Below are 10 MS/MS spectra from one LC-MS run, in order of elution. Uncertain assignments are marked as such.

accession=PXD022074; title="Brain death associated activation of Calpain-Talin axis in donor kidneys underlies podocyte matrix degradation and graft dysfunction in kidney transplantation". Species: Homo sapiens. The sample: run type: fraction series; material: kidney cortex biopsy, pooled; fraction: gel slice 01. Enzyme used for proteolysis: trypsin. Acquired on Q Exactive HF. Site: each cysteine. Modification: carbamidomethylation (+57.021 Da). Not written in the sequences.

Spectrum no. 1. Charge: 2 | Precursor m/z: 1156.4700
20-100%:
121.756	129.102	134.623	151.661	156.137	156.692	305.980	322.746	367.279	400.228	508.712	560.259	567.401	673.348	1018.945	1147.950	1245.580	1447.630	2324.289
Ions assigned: [(400.228, "y3"), (560.259, "y4"), (673.348, "y5"), (1245.580, "y11"), (1447.630, "y13")]
Putative IDs: {"CDGQKDCSDGSDELALCPQR as its M+1 isotope": 0.60, "CDGQ[Deamidated]KDCSDGSDELALCPQR": 0.30}
Deamidation and a 13C precursor both add about 1 Da.
From protein: Low-density lipoprotein receptor-related protein 2 (LRP2, P98164)
Organism: Homo sapiens

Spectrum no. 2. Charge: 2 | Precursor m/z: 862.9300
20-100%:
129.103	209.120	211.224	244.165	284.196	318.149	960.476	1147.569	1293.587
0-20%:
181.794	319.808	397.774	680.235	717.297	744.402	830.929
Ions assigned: [(244.165, "y2"), (744.402, "y6"), (960.476, "y8"), (284.196, "b3"), (129.103, "y1-H2O"), (318.149, "internal GLM[Oxidation]")]
Putative IDs: {"LGLM[Oxidation]FWTDWGKEPK as its M+1 isotope": 0.85, "LGLMFW[Oxidation]TDWGKEPK as its M+1 isotope": 0.05}
Too few site-determining ions to place the modification firmly.
Bonds covered: 4 of 13
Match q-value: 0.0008
From protein: Low-density lipoprotein receptor-related protein 2 (LRP2, P98164)
Organism: Homo sapiens

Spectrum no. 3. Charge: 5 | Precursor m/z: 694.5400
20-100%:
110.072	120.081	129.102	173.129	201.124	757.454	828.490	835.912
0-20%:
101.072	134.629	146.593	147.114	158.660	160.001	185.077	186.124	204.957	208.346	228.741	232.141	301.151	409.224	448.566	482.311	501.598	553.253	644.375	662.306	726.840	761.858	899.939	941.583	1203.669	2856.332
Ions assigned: [(147.114, "y1"), (482.311, "y4"), (835.912, "y15++"), (899.939, "y16++"), (201.124, "b2"), (662.306, "b12++"), (761.858, "b14++"), (129.102, "y1-H2O"), (173.129, "a2"), (101.072, "Q immonium"), (110.072, "H immonium"), (120.081, "F immonium")]
Putative IDs: {"SLFPGHPHSAYEQAFQGDESVRIDAMDVHVK as its M+1 isotope": 0.60}

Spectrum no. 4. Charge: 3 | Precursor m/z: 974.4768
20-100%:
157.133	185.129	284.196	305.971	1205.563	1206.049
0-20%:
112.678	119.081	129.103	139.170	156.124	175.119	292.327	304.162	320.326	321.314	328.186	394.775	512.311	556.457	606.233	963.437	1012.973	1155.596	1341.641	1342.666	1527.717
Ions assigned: [(175.119, "y1"), (304.162, "y2"), (1155.596, "y9"), (1341.641, "y11"), (1527.717, "y12"), (185.129, "b2"), (284.196, "b3"), (512.311, "b5"), (157.133, "a2"), (328.186, "internal VLD"), (606.233, "internal PCQGY")]
Putative IDs: {"AIVLDPCQGYLYWADWDTHAKIER as its M+1 isotope": 0.65, "AIVLDPCQ[Deamidated]GYLYWADWDTHAKIER": 0.25}
Deamidation and a 13C precursor both add about 1 Da.
From protein: Low-density lipoprotein receptor-related protein 2 (LRP2, P98164)
Organism: Homo sapiens

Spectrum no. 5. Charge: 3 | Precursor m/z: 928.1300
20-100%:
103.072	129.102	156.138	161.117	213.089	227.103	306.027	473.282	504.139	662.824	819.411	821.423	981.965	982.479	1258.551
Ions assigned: [(473.282, "y4"), (981.965, "y16++"), (819.411, "b6"), (662.824, "b10++")]
Putative IDs: {"RVYWVDSRFDYIETVTYDGIQR as its M+1 isotope": 0.60}

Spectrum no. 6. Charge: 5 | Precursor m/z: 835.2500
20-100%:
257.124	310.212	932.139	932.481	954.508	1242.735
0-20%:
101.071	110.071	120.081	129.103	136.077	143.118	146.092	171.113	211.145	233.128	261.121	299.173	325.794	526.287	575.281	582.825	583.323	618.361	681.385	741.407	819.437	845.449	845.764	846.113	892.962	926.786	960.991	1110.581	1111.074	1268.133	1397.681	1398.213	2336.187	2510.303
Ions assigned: [(819.437, "y14++"), (892.962, "y15++"), (1111.074, "y18++"), (1268.133, "y21++"), (845.764, "y21+++"), (1398.213, "y23++"), (932.481, "y23+++"), (954.508, "b9"), (526.287, "b10++"), (582.825, "b11++"), (845.449, "b22+++"), (129.103, "y1-H2O"), (143.118, "internal IG-CO"), (171.113, "internal IG"), (211.145, "internal LP"), (310.212, "internal PLV"), (575.281, "internal PYSQV"), (101.071, "Q immonium"), (110.071, "H immonium"), (120.081, "F immonium"), (136.077, "Y immonium"), (583.323, "b11++ M+1")]
Putative IDs: {"LCGPSKPTLPLVIPYSQVWIHFVTN[Deamidated]ERVEHIGFHAK as its M+1 isotope": 0.25, "LCGPSKPTLPLVIPYSQVWIHFVTNERVEHIGFHAK as its M+2 isotope": 0.20, "LCGPSKPTLPLVIPYSQ[Deamidated]VWIHFVTNERVEHIGFHAK as its M+1 isotope": 0.15}
Deamidation and a 13C precursor both add about 1 Da.

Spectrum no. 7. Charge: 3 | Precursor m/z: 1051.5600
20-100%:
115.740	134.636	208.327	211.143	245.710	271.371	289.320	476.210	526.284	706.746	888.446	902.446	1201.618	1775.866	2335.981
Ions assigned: [(902.446, "y7"), (1201.618, "y9"), (1775.866, "y14"), (888.446, "y14++"), (526.284, "b10++"), (211.143, "internal LP"), (476.210, "internal PYSQ")]
Putative IDs: {"LCGPSKPTLPLVIPYSQVWIHFVTNER as its M+1 isotope": 0.60}

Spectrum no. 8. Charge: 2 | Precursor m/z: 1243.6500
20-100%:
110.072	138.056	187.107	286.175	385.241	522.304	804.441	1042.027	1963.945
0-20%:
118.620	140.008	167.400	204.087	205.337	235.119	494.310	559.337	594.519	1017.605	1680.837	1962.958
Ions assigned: [(804.441, "y6"), (1962.958, "y16"), (187.107, "b2"), (286.175, "b3"), (385.241, "b4"), (522.304, "b5"), (1680.837, "b15"), (1042.027, "y17-NH3++"), (494.310, "a5"), (235.119, "internal HP"), (110.072, "H immonium"), (1963.945, "y16 M+1")]
Putative IDs: {"SVVVHPFAGYLFFTDWFRPAK as its M+2 isotope": 0.90}
Bonds covered: 5 of 20
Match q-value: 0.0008
From protein: Low-density lipoprotein receptor-related protein 2 (LRP2, P98164)
Organism: Homo sapiens

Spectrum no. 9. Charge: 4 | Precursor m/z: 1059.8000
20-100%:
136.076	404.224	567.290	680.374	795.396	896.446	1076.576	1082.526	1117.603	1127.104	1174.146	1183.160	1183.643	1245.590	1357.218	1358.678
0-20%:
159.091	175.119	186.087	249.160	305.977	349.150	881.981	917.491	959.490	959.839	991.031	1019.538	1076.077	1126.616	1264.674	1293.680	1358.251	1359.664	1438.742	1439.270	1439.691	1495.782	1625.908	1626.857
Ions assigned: [(175.119, "y1"), (404.224, "y3"), (567.290, "y4"), (680.374, "y5"), (795.396, "y6"), (896.446, "y7"), (1082.526, "y8"), (1245.590, "y9"), (1358.678, "y10"), (959.490, "b9"), (1625.908, "b16"), (881.981, "b17++"), (917.491, "b18++"), (991.031, "b19++"), (1019.538, "b20++"), (1076.077, "b21++"), (1126.616, "b22++"), (1183.160, "b23++"), (1264.674, "b24++"), (1357.218, "b26++"), (1438.742, "b27++"), (1117.603, "b22-H2O++"), (1174.146, "b23-H2O++"), (186.087, "internal NA"), (349.150, "internal YGQ"), (136.076, "Y immonium"), (159.091, "W immonium"), (1076.576, "b21++ M+1")]
Putative IDs: {"STLTGVDREVIVNAAVHAFGLTLYGQYIYWTDLYTQR as its M+2 isotope": 0.98}
Bonds covered: 20 of 36
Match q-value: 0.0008
From protein: Low-density lipoprotein receptor-related protein 2 (LRP2, P98164)
Organism: Homo sapiens

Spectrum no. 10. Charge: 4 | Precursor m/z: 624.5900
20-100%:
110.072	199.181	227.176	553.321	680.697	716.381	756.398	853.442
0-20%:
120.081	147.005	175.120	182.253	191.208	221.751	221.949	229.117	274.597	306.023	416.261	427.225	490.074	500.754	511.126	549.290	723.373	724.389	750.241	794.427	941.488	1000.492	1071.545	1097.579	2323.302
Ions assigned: [(175.120, "y1"), (416.261, "y3"), (553.321, "y4"), (716.381, "y5"), (853.442, "y6"), (427.225, "y6++"), (1000.492, "y7"), (500.754, "y7++"), (1071.545, "y8"), (680.697, "y18+++"), (794.427, "y21+++"), (227.176, "b2"), (941.488, "b8"), (1097.579, "b10"), (199.181, "a2"), (229.117, "internal VE"), (110.072, "H immonium"), (120.081, "F immonium")]
Putative IDs: {"ILVESQN[Deamidated]RGVAVGVAFHYHLQR as its M+1 isotope": 0.60, "ILVESQNRGVAVGVAFHYHLQR as its M+2 isotope": 0.15, "ILVESQ[Deamidated]NRGVAVGVAFHYHLQR as its M+1 isotope": 0.15}
Deamidation and a 13C precursor both add about 1 Da.
From protein: Low-density lipoprotein receptor-related protein 2 (LRP2, P98164)
Organism: Homo sapiens